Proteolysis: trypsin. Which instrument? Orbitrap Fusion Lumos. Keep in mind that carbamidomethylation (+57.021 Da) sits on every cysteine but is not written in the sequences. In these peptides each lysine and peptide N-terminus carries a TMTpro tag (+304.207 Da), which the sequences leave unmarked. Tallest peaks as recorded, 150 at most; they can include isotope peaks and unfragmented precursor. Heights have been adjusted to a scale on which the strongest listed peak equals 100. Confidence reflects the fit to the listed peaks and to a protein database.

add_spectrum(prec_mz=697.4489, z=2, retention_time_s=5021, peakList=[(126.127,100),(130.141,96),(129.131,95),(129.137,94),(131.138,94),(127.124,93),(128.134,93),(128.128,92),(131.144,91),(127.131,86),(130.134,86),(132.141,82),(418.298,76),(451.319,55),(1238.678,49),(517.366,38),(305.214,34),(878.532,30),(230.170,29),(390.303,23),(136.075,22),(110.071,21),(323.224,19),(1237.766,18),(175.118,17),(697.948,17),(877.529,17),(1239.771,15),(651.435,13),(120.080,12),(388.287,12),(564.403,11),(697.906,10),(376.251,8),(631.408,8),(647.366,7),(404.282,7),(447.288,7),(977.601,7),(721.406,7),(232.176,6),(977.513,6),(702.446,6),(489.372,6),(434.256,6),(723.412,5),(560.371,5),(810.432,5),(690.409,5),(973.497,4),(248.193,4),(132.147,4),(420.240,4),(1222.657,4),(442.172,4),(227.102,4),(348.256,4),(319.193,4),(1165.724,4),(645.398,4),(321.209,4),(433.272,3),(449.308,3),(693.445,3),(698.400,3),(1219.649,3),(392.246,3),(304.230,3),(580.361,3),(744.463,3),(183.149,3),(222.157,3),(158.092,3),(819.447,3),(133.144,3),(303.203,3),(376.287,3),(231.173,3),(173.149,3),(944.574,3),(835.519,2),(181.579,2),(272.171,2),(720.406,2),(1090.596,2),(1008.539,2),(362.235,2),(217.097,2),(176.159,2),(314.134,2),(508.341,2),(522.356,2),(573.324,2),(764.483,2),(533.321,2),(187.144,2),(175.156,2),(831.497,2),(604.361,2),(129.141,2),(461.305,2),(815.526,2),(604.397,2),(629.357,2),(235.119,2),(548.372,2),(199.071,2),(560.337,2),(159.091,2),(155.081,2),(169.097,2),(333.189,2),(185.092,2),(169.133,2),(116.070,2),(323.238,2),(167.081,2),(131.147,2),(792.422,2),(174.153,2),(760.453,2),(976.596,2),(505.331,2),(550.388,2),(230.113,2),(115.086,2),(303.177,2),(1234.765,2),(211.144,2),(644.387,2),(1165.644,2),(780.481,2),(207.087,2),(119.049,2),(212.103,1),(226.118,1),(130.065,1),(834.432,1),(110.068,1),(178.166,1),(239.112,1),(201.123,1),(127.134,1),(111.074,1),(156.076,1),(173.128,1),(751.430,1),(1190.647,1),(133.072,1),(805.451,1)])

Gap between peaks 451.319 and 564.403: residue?
The step is 113.084; leucine or isoleucine (L/I) has residue mass 113.084 and matches it.

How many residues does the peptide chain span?
7 residues.

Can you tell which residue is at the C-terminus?
Lysine, symbol K.

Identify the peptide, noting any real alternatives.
{"LVPESLK": "90%"}

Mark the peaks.
451.319 = y1; 564.403 = y2; 651.435 = y3; 780.481 = y4; 877.529 = y5; 976.596 = y6; 418.298 = b1; 517.366 = b2; 390.303 = a1; 489.372 = a2; 314.134 = internal PES; 305.214 = intact tag; 126.127 = reporter; 127.124 = reporter; 127.131 = reporter; 127.134 = reporter; 128.128 = reporter; 128.134 = reporter; 129.131 = reporter; 129.137 = reporter; 129.141 = reporter; 130.134 = reporter; 130.141 = reporter; 131.138 = reporter; 131.144 = reporter; 131.147 = reporter; 132.141 = reporter; 132.147 = reporter; 133.144 = reporter

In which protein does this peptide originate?
Spartin (Spart, Q8R1X6), residues 524 to 530.

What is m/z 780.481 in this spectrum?
The peak at m/z 780.481 is assigned to y4, which represents the last 4 residues (ESLK), charge 1+.